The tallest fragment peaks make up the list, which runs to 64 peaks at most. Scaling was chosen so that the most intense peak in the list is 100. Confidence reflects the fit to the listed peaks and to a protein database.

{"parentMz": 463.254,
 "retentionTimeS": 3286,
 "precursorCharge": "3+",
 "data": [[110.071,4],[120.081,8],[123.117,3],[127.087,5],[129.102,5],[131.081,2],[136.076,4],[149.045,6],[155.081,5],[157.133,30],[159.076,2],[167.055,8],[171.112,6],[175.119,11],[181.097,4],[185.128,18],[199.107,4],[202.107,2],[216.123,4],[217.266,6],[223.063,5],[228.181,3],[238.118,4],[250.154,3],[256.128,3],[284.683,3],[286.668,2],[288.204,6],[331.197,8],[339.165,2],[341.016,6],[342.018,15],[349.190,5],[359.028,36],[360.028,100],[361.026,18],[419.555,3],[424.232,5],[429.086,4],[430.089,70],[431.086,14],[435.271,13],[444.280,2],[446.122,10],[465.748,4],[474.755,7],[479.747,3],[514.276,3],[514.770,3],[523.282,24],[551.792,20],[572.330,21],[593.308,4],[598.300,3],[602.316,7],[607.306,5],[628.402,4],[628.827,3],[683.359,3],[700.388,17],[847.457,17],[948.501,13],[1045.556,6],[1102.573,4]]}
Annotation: y(1) = 175.119, y(2) = 288.204, y(3) = 435.271, y(4) = 572.330, y(4)^2+ = 286.668, y(5) = 700.388, y(6) = 847.457, y(6)^2+ = 424.232, y(7) = 948.501, y(7)^2+ = 474.755, y(8) = 1045.556, y(8)^2+ = 523.282, y(9) = 1102.573, y(9)^2+ = 551.792, y(10)^2+ = 602.316, b(2) = 185.128, y(5)-17 = 683.359, y(7)-18^2+ = 465.748, y(8)-18^2+ = 514.276, y(8)-17^2+ = 514.770, y(10)-18^2+ = 593.308, y(11)-18^2+ = 628.827, a(2) = 157.133, int. TGP-18 = 238.118, int. TGP = 256.128, imm H = 110.071, imm F = 120.081
Proposed peptides:
1. LATGPTFQHFLR (prob. 99%)
Modified residues: none
Monoisotopic mass: 1386.7408 Da
Cleavages seen: 10 of 11
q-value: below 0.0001
Taxon: Mus musculus
Order not shown by the fragments: L1-A2

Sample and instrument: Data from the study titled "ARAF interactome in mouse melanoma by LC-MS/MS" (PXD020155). Biological source: Mus musculus. The sample: strain: NRAS-mutated mouse melanoma cells; material: cultured melanoma cells; medium: HAM F-12 with 10% fetal bovine serum; extract: anti-ARAF immunoprecipitation, on-bead tryptic digest. enzyme=trypsin. MS instrument: Q Exactive HF-X | fragmentation: HCD.